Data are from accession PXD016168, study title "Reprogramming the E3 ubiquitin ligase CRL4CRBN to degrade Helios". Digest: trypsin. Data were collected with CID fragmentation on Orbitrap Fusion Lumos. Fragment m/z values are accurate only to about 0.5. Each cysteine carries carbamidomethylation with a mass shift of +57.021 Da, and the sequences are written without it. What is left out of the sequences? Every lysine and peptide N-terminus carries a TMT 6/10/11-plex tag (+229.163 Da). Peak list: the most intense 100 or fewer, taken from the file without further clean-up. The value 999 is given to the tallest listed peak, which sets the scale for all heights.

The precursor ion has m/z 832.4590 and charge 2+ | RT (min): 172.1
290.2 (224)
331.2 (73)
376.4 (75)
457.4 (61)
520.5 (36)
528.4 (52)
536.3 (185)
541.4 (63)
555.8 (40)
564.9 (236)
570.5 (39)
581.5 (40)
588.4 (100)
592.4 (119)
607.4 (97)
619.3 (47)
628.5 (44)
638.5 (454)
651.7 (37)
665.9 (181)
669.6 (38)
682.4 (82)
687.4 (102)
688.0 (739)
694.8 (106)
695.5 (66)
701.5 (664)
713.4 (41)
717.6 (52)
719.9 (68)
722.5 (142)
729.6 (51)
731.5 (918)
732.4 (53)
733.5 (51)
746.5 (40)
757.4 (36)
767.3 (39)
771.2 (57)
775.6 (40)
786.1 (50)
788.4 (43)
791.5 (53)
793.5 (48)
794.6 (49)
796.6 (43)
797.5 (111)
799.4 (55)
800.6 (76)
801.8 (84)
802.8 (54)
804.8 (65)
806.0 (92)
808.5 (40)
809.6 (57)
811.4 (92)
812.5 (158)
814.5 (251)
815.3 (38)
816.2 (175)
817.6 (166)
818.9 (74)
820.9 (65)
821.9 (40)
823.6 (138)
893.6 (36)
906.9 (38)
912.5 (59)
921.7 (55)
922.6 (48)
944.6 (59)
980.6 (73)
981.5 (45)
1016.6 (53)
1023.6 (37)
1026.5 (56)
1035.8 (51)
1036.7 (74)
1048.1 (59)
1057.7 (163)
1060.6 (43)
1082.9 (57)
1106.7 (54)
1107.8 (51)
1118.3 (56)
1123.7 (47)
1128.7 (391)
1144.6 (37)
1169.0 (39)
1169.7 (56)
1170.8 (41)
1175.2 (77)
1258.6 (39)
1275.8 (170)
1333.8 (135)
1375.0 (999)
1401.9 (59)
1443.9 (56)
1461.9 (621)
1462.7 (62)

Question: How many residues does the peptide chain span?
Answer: Peptide length = 15 residues.

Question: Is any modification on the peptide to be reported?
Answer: No, nothing to report.

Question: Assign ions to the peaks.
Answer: 290.2 = y3 +SPS, 536.3 = y5 +FV, 607.4 = y6 +A, 1123.7 = y12, 1333.8 = y14 +PL, 331.2 = b1 +T, 541.4 = b3 +PL, 628.5 = b4 +S, 729.6 = b5 +T, 944.6 = b8 +GGT, 1057.7 = b9 +L, 1128.7 = b10 +A, 1275.8 = b11 +F, 1375.0 = b12 +V, 1461.9 = b13 +S, 1443.9 = b13-H2O, 701.5 = a5, 823.6 = p-H2O++

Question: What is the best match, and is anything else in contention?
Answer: TPLSTGGTLAFVSPS
Estimated confidence: 99%

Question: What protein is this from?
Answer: Transcriptional repressor p66-alpha (GATAD2A, Q86YP4), residues 586 to 600.

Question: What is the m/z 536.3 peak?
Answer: m/z 536.3 corresponds to y5, i.e. the last 5 residues (FVSPS), charge 1+.

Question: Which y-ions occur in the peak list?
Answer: y3, y5, y6, y12 and y14.